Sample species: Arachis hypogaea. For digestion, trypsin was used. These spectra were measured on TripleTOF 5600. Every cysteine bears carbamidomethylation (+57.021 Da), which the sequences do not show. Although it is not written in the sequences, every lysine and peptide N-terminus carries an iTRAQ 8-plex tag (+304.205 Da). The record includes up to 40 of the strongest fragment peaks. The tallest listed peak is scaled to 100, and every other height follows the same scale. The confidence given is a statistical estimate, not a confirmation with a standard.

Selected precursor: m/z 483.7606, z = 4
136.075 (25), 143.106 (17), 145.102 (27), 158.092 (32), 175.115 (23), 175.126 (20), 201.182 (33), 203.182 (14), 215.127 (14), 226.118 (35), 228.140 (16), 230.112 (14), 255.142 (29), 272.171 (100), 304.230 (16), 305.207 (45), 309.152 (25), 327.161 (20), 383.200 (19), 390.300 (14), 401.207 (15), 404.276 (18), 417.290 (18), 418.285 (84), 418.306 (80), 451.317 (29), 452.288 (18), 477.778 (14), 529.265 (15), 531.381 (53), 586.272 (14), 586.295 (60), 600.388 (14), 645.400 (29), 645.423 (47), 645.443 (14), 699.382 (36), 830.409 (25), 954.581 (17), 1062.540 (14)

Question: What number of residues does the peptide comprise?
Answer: 14 residues long.

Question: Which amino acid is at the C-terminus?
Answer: R, arginine.

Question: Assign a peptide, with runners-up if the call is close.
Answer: LINPQTMMLGQEPR
Assignment confidence: 99%
Close rivals: n/a

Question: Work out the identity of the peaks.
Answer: y1-NH3 at 158.092, y1 at 175.115, internal PQ at 226.118, internal QT at 230.112, y2-NH3 at 255.142, y2 at 272.171, tag ion at 305.207, internal PQT-H2O at 309.152, internal PQT at 327.161, y3-H2O at 383.200, a1 at 390.300, y3 at 401.207, b1 at 418.306, y4 at 529.265, b2 at 531.381, y5 at 586.295, b3 at 645.423, y6 at 699.382, y7 at 830.409, b6-NH3 at 954.581, y9 at 1062.540

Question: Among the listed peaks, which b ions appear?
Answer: b1, b2 and b3.

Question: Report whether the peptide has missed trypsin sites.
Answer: Missed sites: 0.